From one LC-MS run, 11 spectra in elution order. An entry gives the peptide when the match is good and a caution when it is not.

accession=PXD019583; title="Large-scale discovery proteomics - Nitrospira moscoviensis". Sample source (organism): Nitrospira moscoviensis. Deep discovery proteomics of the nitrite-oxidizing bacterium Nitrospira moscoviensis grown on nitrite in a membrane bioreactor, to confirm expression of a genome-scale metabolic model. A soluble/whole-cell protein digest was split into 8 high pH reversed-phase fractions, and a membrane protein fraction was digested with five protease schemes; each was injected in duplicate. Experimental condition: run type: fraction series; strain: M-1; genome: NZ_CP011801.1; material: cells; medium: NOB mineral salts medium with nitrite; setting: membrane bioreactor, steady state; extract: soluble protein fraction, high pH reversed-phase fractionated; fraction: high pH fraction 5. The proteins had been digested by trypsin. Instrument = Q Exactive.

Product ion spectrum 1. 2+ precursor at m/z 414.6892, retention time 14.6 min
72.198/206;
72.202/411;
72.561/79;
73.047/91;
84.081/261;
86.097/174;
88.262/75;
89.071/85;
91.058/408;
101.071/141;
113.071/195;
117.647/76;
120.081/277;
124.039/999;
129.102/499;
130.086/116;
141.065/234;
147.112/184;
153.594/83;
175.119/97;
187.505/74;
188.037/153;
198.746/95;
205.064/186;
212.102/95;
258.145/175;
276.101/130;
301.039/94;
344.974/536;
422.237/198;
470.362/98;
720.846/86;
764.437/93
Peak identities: 84.081 K-17 immonium, 101.071 Q immonium, 120.081 F immonium, 129.102 y1-18, 130.086 y1-17, 141.065 b2-64, 147.112 y1, 205.064 b2, 212.102 b3-64, 258.145 y2-17, 276.101 b3, 422.237 y3
Best hit: GM[Oxidation]AMFQK (probable, 95%)
From protein: Iron-sulfur cluster carrier protein (mrp, A0A0K2GD16); Position in protein: 174-180

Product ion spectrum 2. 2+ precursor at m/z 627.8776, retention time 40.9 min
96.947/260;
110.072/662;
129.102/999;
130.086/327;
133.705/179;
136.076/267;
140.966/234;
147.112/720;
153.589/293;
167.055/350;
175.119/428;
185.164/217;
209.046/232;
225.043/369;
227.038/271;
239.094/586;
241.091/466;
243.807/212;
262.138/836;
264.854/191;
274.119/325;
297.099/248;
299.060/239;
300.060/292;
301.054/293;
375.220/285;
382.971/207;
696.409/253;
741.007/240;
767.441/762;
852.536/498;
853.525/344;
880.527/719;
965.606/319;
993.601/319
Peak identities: 129.102 y1-18, 130.086 y1-17, 147.112 y1, 262.138 y2, 375.220 y3, 696.409 b6, 767.441 b7, 852.536 a8, 880.527 b8, 993.601 b9
Best hit: RLQANLAIIDK (secure, 99%)
From protein: Ribose-phosphate pyrophosphokinase (prsA, A0A0K2G8Y7); Position in protein: 183-193

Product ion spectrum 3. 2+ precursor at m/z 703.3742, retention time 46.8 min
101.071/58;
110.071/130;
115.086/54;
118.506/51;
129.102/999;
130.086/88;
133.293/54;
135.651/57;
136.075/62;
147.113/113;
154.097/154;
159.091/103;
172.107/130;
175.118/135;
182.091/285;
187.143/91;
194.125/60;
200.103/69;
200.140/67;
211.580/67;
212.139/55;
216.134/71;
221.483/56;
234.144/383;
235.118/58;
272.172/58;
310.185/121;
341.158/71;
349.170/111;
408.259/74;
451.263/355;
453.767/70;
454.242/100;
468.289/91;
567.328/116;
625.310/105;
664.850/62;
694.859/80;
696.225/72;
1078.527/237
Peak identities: 101.071 a1, 129.102 y1-18, 130.086 y1-17, 136.075 Y immonium, 147.113 y1, 159.091 W immonium, 172.107 a2, 182.091 b2-18, 200.103 b2, 216.134 y2-18, 234.144 y2, 310.185 b3-18, 341.158 int. PGW, 349.170 y3, 454.242 int. PGWL, 567.328 int. PGWLL, 694.859 prec-17(2+)
Best hit: QAKPGWLLYDSK (probable, 90%)
From protein: ATP-binding protein (NITMOv2_0506, A0A0K2G8N2); Position in protein: 38-49

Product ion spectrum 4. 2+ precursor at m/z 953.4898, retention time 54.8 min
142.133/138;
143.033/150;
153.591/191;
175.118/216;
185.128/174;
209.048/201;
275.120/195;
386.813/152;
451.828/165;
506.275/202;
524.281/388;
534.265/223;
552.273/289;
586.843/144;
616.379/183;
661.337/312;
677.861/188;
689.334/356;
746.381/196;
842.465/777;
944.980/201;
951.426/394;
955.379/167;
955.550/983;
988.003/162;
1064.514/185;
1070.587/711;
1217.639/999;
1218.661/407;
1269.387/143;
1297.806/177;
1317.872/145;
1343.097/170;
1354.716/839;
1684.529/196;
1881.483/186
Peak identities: 175.118 y1, 185.128 b2, 524.281 a5, 534.265 b5-18, 552.273 b5, 616.379 y5, 661.337 a6, 677.861 y11(2+), 689.334 b6, 746.381 y12(2+), 842.465 y7, 944.980 prec-17(2+), 951.426 b8, 955.550 y8, 1064.514 b9, 1070.587 y9, 1217.639 y10, 1354.716 y11
Best hit: LAETHHFDLPETLVQR (secure, 99%)
From protein: Trigger factor (tig, A0A0K2G6S9); Position in protein: 304-319

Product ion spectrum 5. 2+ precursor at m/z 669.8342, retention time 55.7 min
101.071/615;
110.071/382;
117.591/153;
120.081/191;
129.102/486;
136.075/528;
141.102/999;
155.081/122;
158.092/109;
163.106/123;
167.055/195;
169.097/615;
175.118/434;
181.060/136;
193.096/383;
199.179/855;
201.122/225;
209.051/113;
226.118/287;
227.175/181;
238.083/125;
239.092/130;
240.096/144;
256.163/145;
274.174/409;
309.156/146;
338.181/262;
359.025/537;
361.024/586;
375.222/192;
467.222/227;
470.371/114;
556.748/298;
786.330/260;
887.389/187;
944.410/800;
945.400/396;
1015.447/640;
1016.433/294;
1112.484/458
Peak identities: 120.081 F immonium, 136.075 Y immonium, 141.102 int. PA-28, 158.092 y1-17, 169.097 int. PA, 175.118 y1, 199.179 a2, 226.118 int. PAG, 227.175 b2, 338.181 y2, 467.222 y3, 556.748 y10(2+), 786.330 y6, 887.389 y7, 944.410 y8, 1015.447 y9, 1112.484 y10
Best hit: LIPAGTGFDEYR (secure, 99%)
From protein: DNA-directed RNA polymerase subunit beta' (rpoC, A0A0K2G9J9); Position in protein: 1345-1356

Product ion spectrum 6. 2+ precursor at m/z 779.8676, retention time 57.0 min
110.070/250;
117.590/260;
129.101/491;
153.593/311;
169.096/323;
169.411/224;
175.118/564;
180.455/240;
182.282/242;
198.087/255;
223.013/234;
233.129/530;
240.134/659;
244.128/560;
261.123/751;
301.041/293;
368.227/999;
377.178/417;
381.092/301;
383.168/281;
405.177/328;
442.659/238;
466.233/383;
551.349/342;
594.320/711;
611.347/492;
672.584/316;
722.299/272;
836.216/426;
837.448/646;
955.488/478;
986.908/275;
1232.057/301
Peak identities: 240.134 int. PAA, 244.128 y2, 368.227 int. PAAK, 405.177 b4, 466.233 int. PEPAA, 594.320 y6-17, 611.347 y6, 722.299 b6, 837.448 y8
Best hit: SGPYMWPEPAAKPQ (probable, 90%)
From protein: NADH-quinone oxidoreductase, subunit E (nuoE, A0A0K2G7N5); Position in protein: 163-176

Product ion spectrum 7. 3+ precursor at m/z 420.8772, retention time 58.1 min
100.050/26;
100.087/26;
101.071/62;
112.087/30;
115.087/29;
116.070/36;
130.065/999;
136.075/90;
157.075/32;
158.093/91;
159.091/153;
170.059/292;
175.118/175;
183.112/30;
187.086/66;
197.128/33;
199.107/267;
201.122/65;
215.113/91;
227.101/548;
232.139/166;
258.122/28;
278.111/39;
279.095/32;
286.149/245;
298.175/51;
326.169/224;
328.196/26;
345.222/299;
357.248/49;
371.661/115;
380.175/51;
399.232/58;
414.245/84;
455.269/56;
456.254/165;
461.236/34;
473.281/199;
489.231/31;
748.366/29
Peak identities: 101.071 a1, 456.254 b4, 748.366 y7
Best hit: QLVDGGFGDPQK (uncertain, 60%)

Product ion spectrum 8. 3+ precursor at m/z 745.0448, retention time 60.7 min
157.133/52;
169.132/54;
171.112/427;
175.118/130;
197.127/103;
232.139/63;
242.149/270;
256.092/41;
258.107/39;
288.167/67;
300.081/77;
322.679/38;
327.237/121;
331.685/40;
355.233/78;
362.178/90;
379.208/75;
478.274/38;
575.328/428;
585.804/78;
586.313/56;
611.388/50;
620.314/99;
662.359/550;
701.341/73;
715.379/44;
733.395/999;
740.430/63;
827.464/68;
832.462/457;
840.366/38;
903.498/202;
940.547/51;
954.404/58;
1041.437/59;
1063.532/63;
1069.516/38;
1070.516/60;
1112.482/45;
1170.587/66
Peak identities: 169.132 int. PV-28, 171.112 b2, 175.118 y1, 197.127 int. PV, 232.139 y2, 242.149 b3, 258.107 int. QE, 288.167 y5(2+), 322.679 y6-18(2+), 327.237 a4, 331.685 y6(2+), 355.233 b4, 362.178 y3-17, 379.208 y3, 478.274 y4, 575.328 y5, 585.804 b11(2+), 611.388 b6, 662.359 y6, 701.341 b13(2+), 715.379 y7-18, 733.395 y7, 740.430 b7, 827.464 b8, 832.462 y8, 903.498 y9, 940.547 b9, 1063.532 y10, 1170.587 b11
Best hit: VAAIKQESLDDC[Carbamidomethyl]AVASPVFGR (secure, 99%)
From protein: TniQ domain-containing protein (NITMOv2_0117, A0A0K2G7H6); Position in protein: 355-375

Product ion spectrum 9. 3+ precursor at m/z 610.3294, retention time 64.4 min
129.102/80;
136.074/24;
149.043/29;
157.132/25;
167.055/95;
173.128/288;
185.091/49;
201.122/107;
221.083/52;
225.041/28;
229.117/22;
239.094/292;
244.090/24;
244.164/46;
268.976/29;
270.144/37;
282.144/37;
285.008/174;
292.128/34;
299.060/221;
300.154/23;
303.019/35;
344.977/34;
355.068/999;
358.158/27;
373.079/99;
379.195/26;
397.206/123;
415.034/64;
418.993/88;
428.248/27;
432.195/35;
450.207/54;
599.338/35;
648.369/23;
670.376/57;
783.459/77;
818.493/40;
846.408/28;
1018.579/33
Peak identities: 157.132 a2, 185.091 y2-18, 282.144 y3-18, 300.154 y3, 379.195 y4-18, 397.206 y4, 428.248 b4, 670.376 b6, 783.459 b7, 846.408 y9
Best hit: ALKDLEILSPAGHSPPSP (probable, 90%)
From protein: Tetratricopeptide repeat protein (NITMOv2_3816, A0A0K2GGZ1); Position in protein: 143-160

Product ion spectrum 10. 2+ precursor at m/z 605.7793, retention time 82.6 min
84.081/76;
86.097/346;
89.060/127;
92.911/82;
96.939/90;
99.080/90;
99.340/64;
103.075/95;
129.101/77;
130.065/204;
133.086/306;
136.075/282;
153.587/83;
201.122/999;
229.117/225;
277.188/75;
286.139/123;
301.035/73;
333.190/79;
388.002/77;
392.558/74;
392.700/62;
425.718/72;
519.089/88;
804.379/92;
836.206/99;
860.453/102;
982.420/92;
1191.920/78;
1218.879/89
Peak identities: 84.081 K-17 immonium, 86.097 L/I immonium, 129.101 y1-18, 201.122 a2, 229.117 b2, 286.139 b3, 333.190 y2
Best hit: DLGAEMNFWK (probable, 90%)
From protein: Molybdopterin molybdenumtransferase (moeA, A0A0K2GGH8); Position in protein: 274-283

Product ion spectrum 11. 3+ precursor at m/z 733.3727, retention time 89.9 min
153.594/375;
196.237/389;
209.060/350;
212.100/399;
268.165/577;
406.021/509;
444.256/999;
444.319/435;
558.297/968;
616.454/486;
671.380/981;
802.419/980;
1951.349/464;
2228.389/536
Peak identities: 212.100 b3-18, 268.165 int. PGI, 444.256 y4, 558.297 y5, 671.380 y6, 802.419 y7
Best hit: GATESPGILQVDDLMLNPATR (uncertain, 60%)